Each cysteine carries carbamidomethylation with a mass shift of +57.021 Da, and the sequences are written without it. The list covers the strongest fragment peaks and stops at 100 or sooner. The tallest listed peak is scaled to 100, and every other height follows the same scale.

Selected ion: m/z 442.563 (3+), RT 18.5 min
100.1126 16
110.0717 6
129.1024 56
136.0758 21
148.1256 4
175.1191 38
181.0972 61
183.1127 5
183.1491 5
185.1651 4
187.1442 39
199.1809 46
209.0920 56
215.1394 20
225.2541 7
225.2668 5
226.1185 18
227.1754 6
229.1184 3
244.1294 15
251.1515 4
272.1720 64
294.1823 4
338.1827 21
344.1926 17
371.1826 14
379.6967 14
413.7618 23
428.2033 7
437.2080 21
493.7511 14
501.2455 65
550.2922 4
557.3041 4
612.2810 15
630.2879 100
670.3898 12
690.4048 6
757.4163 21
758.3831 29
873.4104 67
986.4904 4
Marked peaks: [(630.2879, "y4"), (873.4104, "y6"), (501.2455, "y3"), (209.0920, "b2-H2O"), (199.1809, "int. LI-CO"), (175.1191, "y1"), (758.3831, "y5"), (437.2080, "y6 2+"), (136.0758, "immonium Y"), (338.1827, "y2"), (244.1294, "int. DK"), (612.2810, "y4-H2O"), (493.7511, "y7 2+"), (379.6967, "y5 2+"), (371.1826, "y5-NH3 2+"), (428.2033, "y6-H2O 2+"), (227.1754, "int. LI"), (550.2922, "y8 2+"), (986.4904, "y7"), (229.1184, "int. ID")]
Rank 1: EPLIDKEYYR
How sure: 99%
Calculated mass: 1324.6663 Da | Intensity explained: 58% | Backbone bonds with an ion: 8 of 9 | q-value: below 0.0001 | From protein: Small ribosomal subunit protein uS7m (Mrps7, Q80X85) | Position in protein: 43-52 | Species: Mus musculus | Precursor neutral mass: 1324.667 Da | Order not shown by the fragments: E1-P2

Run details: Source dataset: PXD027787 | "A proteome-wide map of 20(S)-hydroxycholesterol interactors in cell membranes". The specimen is from Mus musculus. The sample: strain: NIH3T3; material: cell lysate; extract: biotinylated 20(S)-hydroxycholesterol probe pulldown. Enzyme used for proteolysis: trypsin. These are HCD spectra.